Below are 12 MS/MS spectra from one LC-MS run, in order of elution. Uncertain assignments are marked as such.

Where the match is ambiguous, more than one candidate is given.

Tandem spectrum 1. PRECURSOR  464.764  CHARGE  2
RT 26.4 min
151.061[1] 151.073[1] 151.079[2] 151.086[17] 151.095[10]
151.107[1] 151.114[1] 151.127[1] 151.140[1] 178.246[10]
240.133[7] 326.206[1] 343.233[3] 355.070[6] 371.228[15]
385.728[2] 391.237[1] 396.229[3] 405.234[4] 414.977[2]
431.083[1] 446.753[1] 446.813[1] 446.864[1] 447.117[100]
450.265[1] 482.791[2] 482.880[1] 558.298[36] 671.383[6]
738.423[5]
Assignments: no assignments
Suggested sequence: unidentified

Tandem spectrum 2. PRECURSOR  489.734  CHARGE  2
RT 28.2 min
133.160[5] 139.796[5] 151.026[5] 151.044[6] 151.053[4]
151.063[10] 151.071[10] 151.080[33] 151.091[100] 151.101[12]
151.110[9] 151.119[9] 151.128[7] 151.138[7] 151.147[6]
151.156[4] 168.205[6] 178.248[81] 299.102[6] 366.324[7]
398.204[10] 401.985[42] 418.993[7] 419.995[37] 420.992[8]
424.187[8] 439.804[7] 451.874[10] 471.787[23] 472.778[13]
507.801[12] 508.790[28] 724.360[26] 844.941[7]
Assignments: no assignments
Suggested sequence: unidentified

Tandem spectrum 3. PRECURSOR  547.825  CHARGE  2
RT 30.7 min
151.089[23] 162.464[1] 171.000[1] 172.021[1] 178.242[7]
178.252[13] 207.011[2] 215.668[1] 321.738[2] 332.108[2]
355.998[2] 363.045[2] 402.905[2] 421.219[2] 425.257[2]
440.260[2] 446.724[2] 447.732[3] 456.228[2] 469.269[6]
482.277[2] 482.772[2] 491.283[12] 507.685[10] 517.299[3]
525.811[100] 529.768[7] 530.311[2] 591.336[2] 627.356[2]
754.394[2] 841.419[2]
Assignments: no assignments
Suggested sequence: no reliable match

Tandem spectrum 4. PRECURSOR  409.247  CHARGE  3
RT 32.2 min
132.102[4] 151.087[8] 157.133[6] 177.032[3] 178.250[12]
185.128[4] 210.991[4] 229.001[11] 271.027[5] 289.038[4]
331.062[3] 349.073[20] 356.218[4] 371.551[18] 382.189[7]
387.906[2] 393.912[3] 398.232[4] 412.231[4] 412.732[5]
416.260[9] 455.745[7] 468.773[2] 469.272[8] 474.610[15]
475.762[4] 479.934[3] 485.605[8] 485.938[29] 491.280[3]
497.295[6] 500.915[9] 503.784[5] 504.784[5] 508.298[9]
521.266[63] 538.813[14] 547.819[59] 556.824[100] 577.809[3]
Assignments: no assignments
Suggested sequence: no peptide assigned

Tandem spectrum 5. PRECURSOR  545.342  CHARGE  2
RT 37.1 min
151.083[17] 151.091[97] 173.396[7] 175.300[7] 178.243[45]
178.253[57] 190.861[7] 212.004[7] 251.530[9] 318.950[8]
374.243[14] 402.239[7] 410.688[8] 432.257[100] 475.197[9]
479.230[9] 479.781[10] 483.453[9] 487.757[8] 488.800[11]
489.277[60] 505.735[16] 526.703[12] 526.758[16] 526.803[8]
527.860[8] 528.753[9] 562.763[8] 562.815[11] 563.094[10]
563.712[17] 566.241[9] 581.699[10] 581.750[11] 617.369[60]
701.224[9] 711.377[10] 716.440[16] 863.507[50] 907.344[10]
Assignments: 489.277 -> y4, 617.369 -> y5 +K, 716.440 -> y6 +V, 863.507 -> y7 +F, 432.257 -> y7++, 488.800 -> y8++ +I, 374.243 -> b3 +IIF
Suggested sequence: IIFVKSVQR (99%)
Chemical formula: C51H88N14O12
Calculated monoisotopic mass: 1088.6706 Da
Explained intensity: 39%
Species: Homo sapiens

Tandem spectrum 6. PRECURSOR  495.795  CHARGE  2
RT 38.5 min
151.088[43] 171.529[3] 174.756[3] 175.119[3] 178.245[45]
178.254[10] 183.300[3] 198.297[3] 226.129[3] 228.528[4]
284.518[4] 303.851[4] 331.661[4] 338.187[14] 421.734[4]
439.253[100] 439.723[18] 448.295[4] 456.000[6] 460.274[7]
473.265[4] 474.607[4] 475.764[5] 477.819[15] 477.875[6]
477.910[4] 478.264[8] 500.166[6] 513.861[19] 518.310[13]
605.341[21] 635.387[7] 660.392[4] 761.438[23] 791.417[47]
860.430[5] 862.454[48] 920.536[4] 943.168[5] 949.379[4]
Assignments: no assignments
Suggested sequence: unassigned

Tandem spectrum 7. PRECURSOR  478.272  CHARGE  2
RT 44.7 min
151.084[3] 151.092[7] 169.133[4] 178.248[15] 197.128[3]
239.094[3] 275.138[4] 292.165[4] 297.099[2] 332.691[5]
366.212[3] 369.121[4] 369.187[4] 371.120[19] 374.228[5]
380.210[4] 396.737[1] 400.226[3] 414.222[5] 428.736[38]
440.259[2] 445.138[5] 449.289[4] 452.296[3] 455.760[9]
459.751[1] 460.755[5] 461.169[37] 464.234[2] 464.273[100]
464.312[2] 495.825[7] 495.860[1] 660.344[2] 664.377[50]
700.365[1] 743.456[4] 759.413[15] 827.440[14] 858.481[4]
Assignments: no assignments
Suggested sequence: not identified

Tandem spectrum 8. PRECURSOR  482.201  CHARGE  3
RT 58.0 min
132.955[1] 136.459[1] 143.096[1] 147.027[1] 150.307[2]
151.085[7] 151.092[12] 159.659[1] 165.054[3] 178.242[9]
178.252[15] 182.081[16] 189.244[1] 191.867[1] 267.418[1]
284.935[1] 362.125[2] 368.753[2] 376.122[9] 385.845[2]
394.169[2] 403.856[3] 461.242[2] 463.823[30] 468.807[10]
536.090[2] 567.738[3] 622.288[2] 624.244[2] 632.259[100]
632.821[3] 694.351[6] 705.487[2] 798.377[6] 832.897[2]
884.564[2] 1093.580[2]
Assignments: no assignments
Suggested sequence: unknown

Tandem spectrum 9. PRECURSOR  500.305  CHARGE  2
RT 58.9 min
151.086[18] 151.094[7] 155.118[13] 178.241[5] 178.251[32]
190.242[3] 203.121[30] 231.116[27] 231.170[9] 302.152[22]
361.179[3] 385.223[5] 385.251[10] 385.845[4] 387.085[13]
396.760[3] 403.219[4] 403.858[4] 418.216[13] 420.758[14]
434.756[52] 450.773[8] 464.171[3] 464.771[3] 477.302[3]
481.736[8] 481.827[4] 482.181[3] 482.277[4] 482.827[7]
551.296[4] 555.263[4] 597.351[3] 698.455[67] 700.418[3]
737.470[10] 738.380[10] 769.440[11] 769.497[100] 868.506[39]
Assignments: 231.170 -> y2 +VL, 769.497 -> y7, 385.251 -> y7++, 231.116 -> b2 +MV, 597.351 -> b5 +PRL, 769.440 -> b7 +TA, 385.223 -> b7++, 868.506 -> b8 +V, 434.756 -> b8++, 203.121 -> a2
Suggested sequence: MVPRLTAVL (70%)

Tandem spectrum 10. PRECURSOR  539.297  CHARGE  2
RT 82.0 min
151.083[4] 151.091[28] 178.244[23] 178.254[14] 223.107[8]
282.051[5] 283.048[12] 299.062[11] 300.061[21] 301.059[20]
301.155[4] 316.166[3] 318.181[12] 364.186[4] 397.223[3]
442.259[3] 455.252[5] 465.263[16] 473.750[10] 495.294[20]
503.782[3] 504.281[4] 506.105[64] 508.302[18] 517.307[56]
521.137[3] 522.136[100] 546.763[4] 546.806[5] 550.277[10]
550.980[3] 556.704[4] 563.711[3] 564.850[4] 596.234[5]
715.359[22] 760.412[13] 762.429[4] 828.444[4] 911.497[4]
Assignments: 318.181 -> y2 +WL, 762.429 -> y6, 455.252 -> y7++ +F, 503.782 -> y8++ +P, 316.166 -> b3 +APF, 550.277 -> b5 +PH, 760.412 -> b7 +PL, 473.750 -> b8++ +W, 504.281 -> y8++ iso1
Suggested sequence: APFPHPLWL (90%)
Chemical formula: C56H76N12O10
Calculated monoisotopic mass: 1076.5807 Da
Explained intensity: 12%
Species: Homo sapiens

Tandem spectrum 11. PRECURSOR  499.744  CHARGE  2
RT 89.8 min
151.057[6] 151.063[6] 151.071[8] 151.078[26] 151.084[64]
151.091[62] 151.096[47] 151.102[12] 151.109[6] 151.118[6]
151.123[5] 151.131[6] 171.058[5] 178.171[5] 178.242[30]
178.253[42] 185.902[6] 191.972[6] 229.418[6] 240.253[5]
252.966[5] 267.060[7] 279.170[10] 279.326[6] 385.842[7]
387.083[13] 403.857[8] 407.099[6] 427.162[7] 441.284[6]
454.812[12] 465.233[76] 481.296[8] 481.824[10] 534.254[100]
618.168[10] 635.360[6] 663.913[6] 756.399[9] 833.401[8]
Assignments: 279.170 -> y2 +LF, 465.233 -> y4 +GE, 534.254 -> b5, 833.401 -> b8 +GEL
Suggested sequence: AYDAIGELF (30%)

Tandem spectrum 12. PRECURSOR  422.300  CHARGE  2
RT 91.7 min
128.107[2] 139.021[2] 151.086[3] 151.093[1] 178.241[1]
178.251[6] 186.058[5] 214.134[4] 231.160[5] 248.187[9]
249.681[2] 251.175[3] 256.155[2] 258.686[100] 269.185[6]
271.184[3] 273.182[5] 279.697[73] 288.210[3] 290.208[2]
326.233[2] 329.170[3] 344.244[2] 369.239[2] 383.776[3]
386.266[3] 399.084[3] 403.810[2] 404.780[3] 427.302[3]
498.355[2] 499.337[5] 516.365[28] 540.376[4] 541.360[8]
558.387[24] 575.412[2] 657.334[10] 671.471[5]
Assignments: no assignments
Suggested sequence: unidentified

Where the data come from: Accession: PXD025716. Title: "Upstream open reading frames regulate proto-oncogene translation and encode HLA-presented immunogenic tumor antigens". Sample source (organism): Homo sapiens. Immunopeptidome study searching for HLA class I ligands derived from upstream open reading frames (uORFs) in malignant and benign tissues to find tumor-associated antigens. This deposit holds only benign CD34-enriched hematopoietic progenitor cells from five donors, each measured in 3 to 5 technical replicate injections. HLA class I immunoaffinity purification with pan-HLA antibody W6/32 from CD34-enriched progenitor cells; peptides separated on 25 cm PepMap nano-LC column, 90 min gradient, Orbitrap Fusion Lumos, data-dependent top-speed CID, m/z 400–650. Recorded for this sample: material: CD34-enriched hematopoietic progenitor cells from mobilized blood; clinical group: benign (no hematological malignancy); extract: HLA class I peptides (W6/32 immunoaffinity); method: nano-LC-MS/MS, Orbitrap Fusion Lumos, CID, positive. These are peptides measured without any protease digest. The experiment used CID for fragmentation.